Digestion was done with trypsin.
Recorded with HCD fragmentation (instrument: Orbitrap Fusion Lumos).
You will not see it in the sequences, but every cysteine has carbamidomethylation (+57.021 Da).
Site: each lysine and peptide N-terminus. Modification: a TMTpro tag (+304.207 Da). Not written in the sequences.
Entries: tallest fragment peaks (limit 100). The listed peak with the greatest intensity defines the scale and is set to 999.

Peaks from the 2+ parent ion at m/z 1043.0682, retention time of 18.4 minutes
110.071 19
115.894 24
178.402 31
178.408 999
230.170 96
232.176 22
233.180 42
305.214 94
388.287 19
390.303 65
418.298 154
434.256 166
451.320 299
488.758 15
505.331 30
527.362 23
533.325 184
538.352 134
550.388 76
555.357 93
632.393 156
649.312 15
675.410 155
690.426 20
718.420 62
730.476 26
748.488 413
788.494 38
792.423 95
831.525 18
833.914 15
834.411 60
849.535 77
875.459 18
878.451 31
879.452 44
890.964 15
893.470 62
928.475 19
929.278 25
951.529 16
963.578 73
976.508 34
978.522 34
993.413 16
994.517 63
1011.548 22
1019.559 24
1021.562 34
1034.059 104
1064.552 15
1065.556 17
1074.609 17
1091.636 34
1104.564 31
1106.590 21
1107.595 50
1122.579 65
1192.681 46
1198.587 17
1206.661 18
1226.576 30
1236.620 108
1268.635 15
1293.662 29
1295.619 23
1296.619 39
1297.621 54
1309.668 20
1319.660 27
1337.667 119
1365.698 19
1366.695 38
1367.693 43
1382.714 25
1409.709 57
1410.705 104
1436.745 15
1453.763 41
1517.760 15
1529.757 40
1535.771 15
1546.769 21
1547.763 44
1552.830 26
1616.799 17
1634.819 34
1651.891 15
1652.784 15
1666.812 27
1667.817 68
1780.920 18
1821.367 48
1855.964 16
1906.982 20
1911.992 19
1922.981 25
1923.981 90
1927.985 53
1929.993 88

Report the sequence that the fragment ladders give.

With m/z 1043.0682 and charge 2+, the precursor has a neutral mass of 2084.122 Da.

y series, reading in from the C-terminus, initial value water plus a proton (19.018):
y1 451.320: +432.302 = K(+304.21)
y2 550.388: +99.068 = V
y4 748.488: +198.100 = a gap that could be P + T
y5 849.535: +101.047 = T
y6 963.578: +114.043 = N
y7 1091.636: +128.058 = Q
y8 1192.681: +101.045 = T
y10 1453.763: +261.082 = a gap that could be C(+57.02) + T, or M(+15.99) + N
y11 1552.830: +99.067 = V
y12 1651.891: +99.061 = V
MH+ exceeds the last y ion by 433.24, corresponding to E with the terminal +304.21

Reading from the N-terminal end, the b series starts at a proton (1.007):
b1 434.256: +433.249 = E with the terminal +304.21
b2 533.325: +99.069 = V
b3 632.393: +99.068 = V
b4 792.423: +160.030 = C(+57.02)
b5 893.470: +101.047 = T
b6 994.517: +101.047 = T
b7 1122.579: +128.062 = Q
b8 1236.620: +114.041 = N
b9 1337.667: +101.047 = T
b11 1535.771: +198.104 = a gap that could be P + T
Mass difference, last b ion to MH+ minus H2O: 531.35 = unidentified residues

Putting the steps together: EVVCTTQNT[198.104]VK. This is not a full sequence.

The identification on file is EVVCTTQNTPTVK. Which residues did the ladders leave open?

Gap 198.104 -> PT (198.100)
Total: 2084.143 Da calculated, 2084.122 Da from the precursor.

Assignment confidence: 90%
Identified fragments:
- 305.21: cleaved tag
- 434.26: b(1)
- 451.32: y(1)
- 505.33: a(2)
- 533.33: b(2)
- 550.39: y(2)
- 632.39: b(3)
- 730.48: y(4)-H2O
- 748.49: y(4)
- 792.42: b(4)
- 831.53: y(5)-H2O
- 849.54: y(5)
- 875.46: b(5)-H2O
- 893.47: b(5)
- 963.58: y(6)
- 976.51: b(6)-H2O
- 994.52: b(6)
- 1074.61: y(7)-NH3
- 1091.64: y(7)
- 1104.56: b(7)-H2O
- 1122.58: b(7)
- 1192.68: y(8)
- 1236.62: b(8)
- 1309.67: a(9)
- 1319.66: b(9)-H2O
- 1337.67: b(9)
- 1436.75: y(10)-NH3
- 1453.76: y(10)
- 1517.76: b(11)-H2O
- 1535.77: b(11)
- 1552.83: y(11)
- 1651.89: y(12)